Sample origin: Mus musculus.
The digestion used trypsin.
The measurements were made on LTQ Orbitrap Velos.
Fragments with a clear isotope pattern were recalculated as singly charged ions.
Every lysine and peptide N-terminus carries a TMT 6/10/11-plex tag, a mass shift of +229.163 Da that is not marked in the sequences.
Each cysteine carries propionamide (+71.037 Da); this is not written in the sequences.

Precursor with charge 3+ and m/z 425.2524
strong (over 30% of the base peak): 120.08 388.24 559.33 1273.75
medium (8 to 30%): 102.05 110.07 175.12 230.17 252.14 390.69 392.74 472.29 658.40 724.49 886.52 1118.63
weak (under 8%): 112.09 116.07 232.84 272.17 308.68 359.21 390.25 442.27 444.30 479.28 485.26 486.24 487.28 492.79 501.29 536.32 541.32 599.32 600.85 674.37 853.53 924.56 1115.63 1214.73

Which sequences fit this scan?
ELSVIDGRR
Confidence in the match: confident, 99%

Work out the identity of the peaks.
Imm-E at 102.05, Imm-R-NH3 at 112.09, y1 at 175.12, cleaved tag at 230.17, y4++ at 252.14, y5++ at 308.68, b1 at 359.21, y3 at 388.24, a2 at 444.30, b2 at 472.29, y4-H2O at 485.26, y4-NH3 at 486.24, b3-H2O at 541.32, b3 at 559.33, y5-NH3 at 599.32, b4 at 658.40, b6 at 886.52, precursor at 1273.75

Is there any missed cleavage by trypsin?
It contains 1, located after R8.